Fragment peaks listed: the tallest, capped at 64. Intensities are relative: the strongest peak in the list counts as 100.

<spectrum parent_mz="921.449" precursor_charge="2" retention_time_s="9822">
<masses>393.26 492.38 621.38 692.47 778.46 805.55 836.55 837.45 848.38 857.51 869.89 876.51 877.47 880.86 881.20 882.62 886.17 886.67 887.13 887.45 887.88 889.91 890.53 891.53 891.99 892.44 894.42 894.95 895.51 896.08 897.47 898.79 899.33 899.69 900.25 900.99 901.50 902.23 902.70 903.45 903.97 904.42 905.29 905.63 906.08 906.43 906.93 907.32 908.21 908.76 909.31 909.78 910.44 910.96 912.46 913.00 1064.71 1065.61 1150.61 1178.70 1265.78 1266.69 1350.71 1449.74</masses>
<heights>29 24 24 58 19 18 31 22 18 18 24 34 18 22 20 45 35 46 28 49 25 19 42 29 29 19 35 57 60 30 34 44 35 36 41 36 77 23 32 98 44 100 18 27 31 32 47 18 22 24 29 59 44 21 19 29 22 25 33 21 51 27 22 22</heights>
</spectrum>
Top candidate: AVC[Carbamidomethyl]M[Oxidation]VSNSTAIAEVFAR
How sure: high, 99%
Molecular formula: C77H128N22O26S2
Calculated monoisotopic mass: 1840.8812 Da
Share of listed intensity explained: 24%
Bonds covered: 11 of 16
Assignments: 393.26 is y3 | 492.38 is y4 | 621.38 is y5 | 692.47 is y6 | 778.46 is b7 | 805.55 is y7 | 836.55 is y15^2 | 848.38 is b8-NH3 | 876.51 is y8 | 877.47 is y8 isotope | 886.17 is y16^2 | 912.46 is parent-H2O^2 | 1064.71 is y10 | 1150.61 is b11 | 1178.70 is y11 | 1265.78 is y12 | 1266.69 is y12 isotope | 1350.71 is b13 | 1449.74 is b14

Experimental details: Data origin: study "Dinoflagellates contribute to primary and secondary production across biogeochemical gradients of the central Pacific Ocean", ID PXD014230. Experimental condition: organism: marine plankton community; material: particulate biomass on filter; setting: 500 m depth; station: 5. The protein sample was treated with trypsin for digestion. MS used: Orbitrap Fusion. MS2 resolution: low (0.5 m/z tolerance).